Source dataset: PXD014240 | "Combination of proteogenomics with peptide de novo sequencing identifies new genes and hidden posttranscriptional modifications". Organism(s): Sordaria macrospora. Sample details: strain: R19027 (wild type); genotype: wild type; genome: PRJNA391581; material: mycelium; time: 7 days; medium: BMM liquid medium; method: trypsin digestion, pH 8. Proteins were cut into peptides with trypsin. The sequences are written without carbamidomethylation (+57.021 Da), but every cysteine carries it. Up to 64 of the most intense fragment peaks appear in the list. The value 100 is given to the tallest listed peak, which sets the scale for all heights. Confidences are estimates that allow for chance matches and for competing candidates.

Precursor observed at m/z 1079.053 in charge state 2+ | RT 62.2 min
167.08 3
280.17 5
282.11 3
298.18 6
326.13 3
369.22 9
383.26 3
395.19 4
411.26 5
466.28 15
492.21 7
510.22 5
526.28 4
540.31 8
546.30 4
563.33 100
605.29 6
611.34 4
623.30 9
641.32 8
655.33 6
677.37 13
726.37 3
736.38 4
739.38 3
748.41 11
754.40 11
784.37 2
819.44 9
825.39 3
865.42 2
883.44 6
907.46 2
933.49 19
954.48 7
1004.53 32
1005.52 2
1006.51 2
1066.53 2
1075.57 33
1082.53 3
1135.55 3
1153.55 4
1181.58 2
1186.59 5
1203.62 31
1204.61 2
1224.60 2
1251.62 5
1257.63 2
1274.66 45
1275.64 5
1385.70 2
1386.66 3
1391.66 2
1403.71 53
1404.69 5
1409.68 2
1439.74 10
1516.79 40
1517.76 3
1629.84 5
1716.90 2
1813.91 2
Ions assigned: y3 +PPR 369.22, y4 +P 466.28, y5 +P 563.33, y6 +N 677.37, y7 +A 748.41, y8 +A 819.44, y9 +N 933.49, y10 +A 1004.53, y11 +A 1075.57, y12 +Q 1203.62, y13 +A 1274.66, y14 +E 1403.71, y15 +L 1516.79, y17 +SL 1716.90, b6 641.32, b7 +L 754.40, b8 +E 883.44, b9 +A 954.48, b10 +Q 1082.53, b12 +AA 1224.60, b14 +NA 1409.68, y5-NH3 546.30, y12-NH3 1186.59, y13-NH3 1257.63, y14-H2O 1385.70, y14-NH3 1386.66, y20-H2O 2+ 1005.52, b3-H2O 326.13, b5-H2O 510.22, b6-H2O 623.30, b7-H2O 736.38, b8-H2O 865.42, b11-H2O 1135.55, b14-H2O 1391.66, internal-PSL-H2O 280.17, internal-PSL 298.18, internal-PSLL 411.26, internal-PSLLE 540.31, internal-PSLLEA 611.34
What it could be:
- EVDPSLLEAQAANAANPPPPR (99%)
Formula: C93H149N27O32
Theoretical neutral mass: 2156.0862 Da
Matched intensity: 84%
Cleavages seen: 14 of 20
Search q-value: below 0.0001